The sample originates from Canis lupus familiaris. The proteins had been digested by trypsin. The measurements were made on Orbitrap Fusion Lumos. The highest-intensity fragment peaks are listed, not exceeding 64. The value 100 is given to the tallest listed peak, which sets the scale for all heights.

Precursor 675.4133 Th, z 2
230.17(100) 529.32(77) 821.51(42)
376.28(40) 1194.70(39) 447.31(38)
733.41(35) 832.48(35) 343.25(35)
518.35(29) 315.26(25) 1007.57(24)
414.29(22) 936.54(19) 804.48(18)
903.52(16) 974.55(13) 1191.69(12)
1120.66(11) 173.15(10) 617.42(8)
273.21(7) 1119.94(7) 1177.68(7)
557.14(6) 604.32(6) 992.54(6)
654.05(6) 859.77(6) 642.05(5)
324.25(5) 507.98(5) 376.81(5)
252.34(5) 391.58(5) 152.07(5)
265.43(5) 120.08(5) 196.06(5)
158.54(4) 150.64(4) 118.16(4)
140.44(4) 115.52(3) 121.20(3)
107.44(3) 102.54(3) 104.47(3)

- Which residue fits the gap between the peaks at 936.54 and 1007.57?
  The residue matching the gap of 71.03 is alanine (A), residue mass 71.04.

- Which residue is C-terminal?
  Residue: lysine (K).

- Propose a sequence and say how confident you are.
  [+229.1629]-LADFGVAAK[+229.1629]
Reliability: 99%

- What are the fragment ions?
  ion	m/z
y1 +K[+229.1629]	376.28
y2 +A	447.31
y3 +A	518.35
y4 +V	617.42
y6 +FG	821.51
y7 +D	936.54
y8 +A	1007.57
b1 +[+229.1629]-L	343.25
b2 +A	414.29
b3 +D	529.32
b5 +FG	733.41
b6 +V	832.48
b7 +A	903.52
b8 +A	974.55
y6-NH3	804.48
a1	315.26
imm F	120.08
whole tag	230.17

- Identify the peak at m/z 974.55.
  m/z 974.55: b8, the first 8 residues (LADFGVAA), charge 1+.

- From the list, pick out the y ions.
  y1, y2, y3, y4, y6, y7 and y8.

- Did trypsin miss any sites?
  No.